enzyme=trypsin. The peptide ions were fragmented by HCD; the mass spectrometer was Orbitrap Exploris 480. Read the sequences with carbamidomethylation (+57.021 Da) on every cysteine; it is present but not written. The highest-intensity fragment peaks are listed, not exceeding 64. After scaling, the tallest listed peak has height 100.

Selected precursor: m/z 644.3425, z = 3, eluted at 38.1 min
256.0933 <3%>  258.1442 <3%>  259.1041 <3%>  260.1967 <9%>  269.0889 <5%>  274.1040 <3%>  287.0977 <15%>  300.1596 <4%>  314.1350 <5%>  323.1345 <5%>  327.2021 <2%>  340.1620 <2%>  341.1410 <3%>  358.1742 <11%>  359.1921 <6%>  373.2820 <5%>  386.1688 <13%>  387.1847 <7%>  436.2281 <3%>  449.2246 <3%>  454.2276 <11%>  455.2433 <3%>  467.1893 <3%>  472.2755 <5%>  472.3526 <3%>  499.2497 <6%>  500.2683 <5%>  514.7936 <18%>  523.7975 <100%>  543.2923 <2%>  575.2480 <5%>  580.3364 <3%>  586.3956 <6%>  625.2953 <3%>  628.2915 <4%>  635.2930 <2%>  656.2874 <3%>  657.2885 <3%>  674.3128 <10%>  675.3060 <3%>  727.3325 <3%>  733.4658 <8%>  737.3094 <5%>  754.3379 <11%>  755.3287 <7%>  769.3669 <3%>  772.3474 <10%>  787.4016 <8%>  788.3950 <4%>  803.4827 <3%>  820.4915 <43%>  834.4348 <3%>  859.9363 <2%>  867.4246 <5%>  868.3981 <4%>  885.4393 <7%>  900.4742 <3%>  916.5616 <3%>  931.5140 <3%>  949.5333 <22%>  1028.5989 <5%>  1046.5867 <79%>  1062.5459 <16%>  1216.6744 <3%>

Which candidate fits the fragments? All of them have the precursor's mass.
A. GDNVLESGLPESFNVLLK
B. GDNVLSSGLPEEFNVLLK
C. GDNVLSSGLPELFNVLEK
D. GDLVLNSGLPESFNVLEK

Option A.

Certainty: 99%
Identified fragments: 523.7975 is y9(2+), 1046.5867 is y9, 820.4915 is y7, 949.5333 is y8, 514.7936 is y9-18(2+), 287.0977 is b3, 386.1688 is b4, 358.1742 is a4, 754.3379 is b8-18, 772.3474 is b8, 674.3128 is int(PESFNV), 260.1967 is y2, 733.4658 is y6, 387.1847 is int(LESG), 755.3287 is b8-17, 885.4393 is b9, 586.3956 is y5, 499.2497 is b5, 373.2820 is y3, 314.1350 is int(PES), 269.0889 is b3-18, 575.2480 is int(PESFN), 867.4246 is b9-18, 628.2915 is b6, 868.3981 is b9-17, 931.5140 is y8-18, 256.0933 is int(ESG-18), 259.1041 is a3, 472.3526 is y4, 274.1040 is int(ESG), 1216.6744 is y11, 258.1442 is int(SGL), 580.3364 is y10(2+), 327.2021 is int(NVL)